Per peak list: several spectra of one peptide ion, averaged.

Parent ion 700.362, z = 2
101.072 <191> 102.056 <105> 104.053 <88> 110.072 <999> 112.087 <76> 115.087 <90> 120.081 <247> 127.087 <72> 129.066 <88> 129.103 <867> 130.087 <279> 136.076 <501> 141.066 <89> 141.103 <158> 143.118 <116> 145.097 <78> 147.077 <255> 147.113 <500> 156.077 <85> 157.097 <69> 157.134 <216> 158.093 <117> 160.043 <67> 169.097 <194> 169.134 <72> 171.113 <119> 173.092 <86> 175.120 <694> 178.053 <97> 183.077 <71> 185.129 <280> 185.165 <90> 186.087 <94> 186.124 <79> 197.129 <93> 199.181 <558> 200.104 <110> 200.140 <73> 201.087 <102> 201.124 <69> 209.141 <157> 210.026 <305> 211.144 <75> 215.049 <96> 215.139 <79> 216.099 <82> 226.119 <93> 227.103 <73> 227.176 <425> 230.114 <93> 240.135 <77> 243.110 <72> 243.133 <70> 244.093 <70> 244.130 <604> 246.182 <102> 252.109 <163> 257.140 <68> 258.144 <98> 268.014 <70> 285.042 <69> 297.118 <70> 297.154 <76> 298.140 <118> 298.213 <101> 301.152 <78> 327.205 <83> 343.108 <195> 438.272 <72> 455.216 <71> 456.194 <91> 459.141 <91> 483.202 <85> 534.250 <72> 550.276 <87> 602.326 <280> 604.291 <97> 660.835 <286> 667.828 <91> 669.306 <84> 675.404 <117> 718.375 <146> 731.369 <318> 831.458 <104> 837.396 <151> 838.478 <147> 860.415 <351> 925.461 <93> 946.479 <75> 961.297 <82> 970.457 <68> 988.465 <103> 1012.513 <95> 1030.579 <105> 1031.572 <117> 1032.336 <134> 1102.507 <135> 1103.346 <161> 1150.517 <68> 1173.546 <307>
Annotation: y1 +R = 175.120, y5 = 602.326, y6 +E = 731.369, y7 +E = 860.415, y8 +Q = 988.465, y9 +N = 1102.507, y10 +A = 1173.546, b2 +LL = 227.176, b3 +A = 298.213, y1-NH3 = 158.093, y8-H2O = 970.457, a2 = 199.181, immonium Q = 101.072, immonium E = 102.056, immonium R-NH3 = 112.087
Shortlist:
* LLANQEEGT[Formyl]QIR (99%)
PTMs: formylation on T9 | Elemental formula: C58H98N18O22 | Explained intensity: 24% | Backbone bonds with an ion: 7 of 11 | Source protein: Fe/S biogenesis protein NfuA (nfuA, P63020) | Protein positions: 15-26 | Taxon: Escherichia coli | Residues whose order the peaks leave open: G8-I11

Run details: The biological source of the sample is Escherichia coli. Fragmentation: HCD.